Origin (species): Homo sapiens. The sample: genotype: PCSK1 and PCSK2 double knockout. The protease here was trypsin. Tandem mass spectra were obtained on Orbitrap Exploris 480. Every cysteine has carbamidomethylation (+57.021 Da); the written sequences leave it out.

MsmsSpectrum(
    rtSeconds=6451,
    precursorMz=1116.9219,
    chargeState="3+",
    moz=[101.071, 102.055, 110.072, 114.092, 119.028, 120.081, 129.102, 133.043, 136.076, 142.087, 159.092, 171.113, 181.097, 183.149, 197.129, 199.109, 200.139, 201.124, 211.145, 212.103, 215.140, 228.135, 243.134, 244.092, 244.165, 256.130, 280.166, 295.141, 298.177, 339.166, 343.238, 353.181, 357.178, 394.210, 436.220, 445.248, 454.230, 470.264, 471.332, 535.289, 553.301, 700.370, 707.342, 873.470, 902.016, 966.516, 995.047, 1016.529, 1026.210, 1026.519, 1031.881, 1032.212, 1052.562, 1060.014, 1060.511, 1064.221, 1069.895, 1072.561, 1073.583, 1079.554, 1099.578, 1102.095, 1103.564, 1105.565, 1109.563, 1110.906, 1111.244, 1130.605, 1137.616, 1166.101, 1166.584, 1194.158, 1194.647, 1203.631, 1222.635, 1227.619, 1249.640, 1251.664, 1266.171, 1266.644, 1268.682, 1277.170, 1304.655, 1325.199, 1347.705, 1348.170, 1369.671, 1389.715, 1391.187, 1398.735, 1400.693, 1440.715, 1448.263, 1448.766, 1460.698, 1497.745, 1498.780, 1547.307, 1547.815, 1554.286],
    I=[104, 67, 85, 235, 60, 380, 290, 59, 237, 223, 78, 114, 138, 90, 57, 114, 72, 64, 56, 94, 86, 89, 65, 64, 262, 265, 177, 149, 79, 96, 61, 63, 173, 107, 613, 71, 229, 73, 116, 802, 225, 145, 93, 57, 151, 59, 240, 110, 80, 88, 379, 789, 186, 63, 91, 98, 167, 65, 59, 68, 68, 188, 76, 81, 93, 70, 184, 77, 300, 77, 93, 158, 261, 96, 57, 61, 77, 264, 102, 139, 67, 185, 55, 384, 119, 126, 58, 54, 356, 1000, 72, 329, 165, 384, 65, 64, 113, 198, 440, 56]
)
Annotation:
102.055: Imm-E
114.092: a1
120.081: Imm-F
129.102: y1-H2O
142.087: b1
171.113: internal AV
181.097: internal PT-H2O
183.149: internal PL-CO
197.129: internal VP
199.109: internal PT
201.124: internal TV
211.145: internal PL
212.103: internal NP
215.140: internal EL-CO
228.135: a2
243.134: internal EL
244.165: y2
256.130: b2
280.166: internal PTV-H2O
298.177: internal PTV
343.238: y3
353.181: b3
394.210: internal VFF
436.220: b4-H2O
445.248: internal PTVF
454.230: b4
471.332: y4
535.289: b5-H2O
553.301: b5
700.370: b6
707.342: internal PTVFFD
902.016: y16 2+
966.516: y17 2+
995.047: y18 2+
1026.519: b19-NH3 2+
1031.881: y28 3+
1032.212: y28 3+ isotope
1052.562: y19 2+
1069.895: y29 3+
1102.095: y20 2+
1110.906: parent-H2O 3+
1111.244: parent-NH3 3+
1137.616: y21 2+
1194.158: y22 2+
1227.619: b11-H2O
1251.664: y23 2+
1325.199: y24 2+
1389.715: y25-H2O 2+
1398.735: y25 2+
1400.693: b13-NH3
1448.263: y26 2+
1448.766: y26 2+ isotope
1498.780: y27 2+
1547.307: y28 2+
1547.815: y28 2+ isotope
Ranked matches:
1) (+42.01)-VNPTVFFDIAVDGEPLGRVSFELFADKVPK - secure
Chemical formula: C157H238N36O45
Mass error: -0.1 ppm
Matched intensity: 71%
Cleavages seen: 17 of 29
Source protein: Peptidyl-prolyl cis-trans isomerase A (PPIA, P62937)
Protein's organism: Homo sapiens
Neutral mass: 3347.744 Da
Stretches of unproven order: P15-D26, P29-K30